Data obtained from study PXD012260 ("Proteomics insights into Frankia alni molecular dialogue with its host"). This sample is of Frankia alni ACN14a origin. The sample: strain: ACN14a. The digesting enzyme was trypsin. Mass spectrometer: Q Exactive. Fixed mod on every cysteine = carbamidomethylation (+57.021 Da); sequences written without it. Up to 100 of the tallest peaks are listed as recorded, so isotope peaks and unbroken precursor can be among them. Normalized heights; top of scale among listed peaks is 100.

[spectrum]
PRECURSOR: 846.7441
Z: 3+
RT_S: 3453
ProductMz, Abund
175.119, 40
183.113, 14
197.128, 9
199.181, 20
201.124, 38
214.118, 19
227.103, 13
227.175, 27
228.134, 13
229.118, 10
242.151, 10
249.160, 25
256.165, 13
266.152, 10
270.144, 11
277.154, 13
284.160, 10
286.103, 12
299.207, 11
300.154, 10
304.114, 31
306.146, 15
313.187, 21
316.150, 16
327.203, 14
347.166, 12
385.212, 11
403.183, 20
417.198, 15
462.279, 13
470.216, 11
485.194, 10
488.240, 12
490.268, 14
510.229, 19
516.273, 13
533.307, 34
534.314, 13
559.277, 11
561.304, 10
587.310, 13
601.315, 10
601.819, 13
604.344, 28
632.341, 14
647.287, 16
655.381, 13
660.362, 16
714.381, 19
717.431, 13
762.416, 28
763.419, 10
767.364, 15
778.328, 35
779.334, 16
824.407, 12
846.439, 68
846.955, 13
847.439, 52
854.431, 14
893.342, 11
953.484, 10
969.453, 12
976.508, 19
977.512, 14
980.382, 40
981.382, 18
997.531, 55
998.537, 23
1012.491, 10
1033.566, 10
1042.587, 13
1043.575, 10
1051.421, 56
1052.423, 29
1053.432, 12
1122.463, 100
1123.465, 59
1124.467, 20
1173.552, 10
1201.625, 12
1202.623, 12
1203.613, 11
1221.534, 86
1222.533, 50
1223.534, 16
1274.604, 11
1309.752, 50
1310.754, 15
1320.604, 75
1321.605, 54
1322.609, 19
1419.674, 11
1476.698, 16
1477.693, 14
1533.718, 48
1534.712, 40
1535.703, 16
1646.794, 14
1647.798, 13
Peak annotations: 175.119 y1 +R, 347.166 y3 +GD, 510.229 y4 +Y, 647.287 y5 +H, 778.328 y6 +M, 893.342 y7 +D, 980.382 y8 +S, 1051.421 y9 +A, 1122.463 y10 +A, 1221.534 y11 +V, 1320.604 y12 +V, 1419.674 y13 +V, 1476.698 y14 +G, 1533.718 y15 +G, 767.364 y15^2, 1646.794 y16 +L, 201.124 b2 +VT, 403.183 b4 +SD, 516.273 b5 +L, 587.310 b6 +A, 183.113 b2-H2O, 270.144 b3-H2O, 1173.552 b24-H2O^2, 214.118 internal AAA, 228.134 internal LGG, 229.118 internal DL, 242.151 internal VAA, 249.160 internal YL-CO, 256.165 internal LAA, 277.154 internal YL, 286.103 internal TSD-H2O, 300.154 internal DLA, 304.114 internal TSD, 306.146 internal AAY, 313.187 internal GGVV, 316.150 internal SDL, 327.203 internal LAAA, 417.198 internal TSDL, 779.334 y6 13C, 981.382 y8 13C, 1052.423 y9 13C, 1053.432 y9 13C2, 1123.465 y10 13C, 1124.467 y10 13C2, 1222.533 y11 13C, 1223.534 y11 13C2, 1321.605 y12 13C, 1322.609 y12 13C2, 1477.693 y14 13C, 1534.712 y15 13C, 1535.703 y15 13C2, 1647.798 y16 13C
Sequence: VTSDLAAAYLGGVVVAASDMHYGDR [99%]
Modified residues: none
Elemental formula: C110H172N30O37S
Monoisotopic mass: 2537.2220 Da
Explained intensity: 61%
Cleavages seen: 19 of 24
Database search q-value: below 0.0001
From protein: Probable allantoicase (alc, Q0RQQ6)
Residues: 196-220
Order not shown by the fragments: V1-T2, S3-D4, A7-Y9, G23-D24